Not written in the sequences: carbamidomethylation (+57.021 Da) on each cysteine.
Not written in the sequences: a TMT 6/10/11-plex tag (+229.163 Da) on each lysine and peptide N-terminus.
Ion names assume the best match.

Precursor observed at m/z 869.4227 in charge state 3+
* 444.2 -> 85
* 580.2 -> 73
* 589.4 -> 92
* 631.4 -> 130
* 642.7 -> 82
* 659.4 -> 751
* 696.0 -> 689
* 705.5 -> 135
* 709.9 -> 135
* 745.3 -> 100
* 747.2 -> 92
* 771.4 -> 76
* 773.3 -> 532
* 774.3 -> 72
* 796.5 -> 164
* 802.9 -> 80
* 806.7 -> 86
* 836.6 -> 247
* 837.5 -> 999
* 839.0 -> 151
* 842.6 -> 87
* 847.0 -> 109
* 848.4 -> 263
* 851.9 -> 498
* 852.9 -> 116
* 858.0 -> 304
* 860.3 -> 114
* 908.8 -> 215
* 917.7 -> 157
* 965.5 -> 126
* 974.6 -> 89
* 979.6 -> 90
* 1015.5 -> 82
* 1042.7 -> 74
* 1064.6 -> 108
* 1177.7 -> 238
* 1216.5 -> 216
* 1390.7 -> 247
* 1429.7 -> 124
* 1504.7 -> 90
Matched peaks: 589.4 -> b10 2+, 659.4 -> y6, 696.0 -> b12 2+, 705.5 -> b5, 773.3 -> y7, 774.3 -> y7 isotope, 796.5 -> b14 2+, 851.9 -> b15-H2O 2+, 908.8 -> b16-H2O 2+, 917.7 -> b16 2+, 965.5 -> b17-H2O 2+, 974.6 -> b17 2+, 1015.5 -> y9, 1064.6 -> b9, 1177.7 -> b10, 1216.5 -> y11 or b22 2+, 1390.7 -> b12, 1429.7 -> y13, 1504.7 -> b13
Candidates, best first:
1. STGTETGSNINVNSELNPS(fo)TGNR	0.20
2. STGTETGSNINVNSELNPST(fo)GNR	0.15
3. none of these	0.65

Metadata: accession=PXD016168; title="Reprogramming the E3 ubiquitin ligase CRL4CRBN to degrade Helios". Taxonomy: Homo sapiens. Recorded for this sample: run type: fraction series; strain: Jurkat; material: cells; health: T-cell acute lymphoblastic leukemia cell line; time: 4 hours; tmt channels: vehicle (DMSO) x3, ALV1 1 µM, ALV2 1 µM; fraction: 12. Digestion: trypsin. Mass spectrometer: Orbitrap Fusion Lumos. Fragmentation method: CID. Fragments were measured at unit resolution, so match them within 0.5 m/z.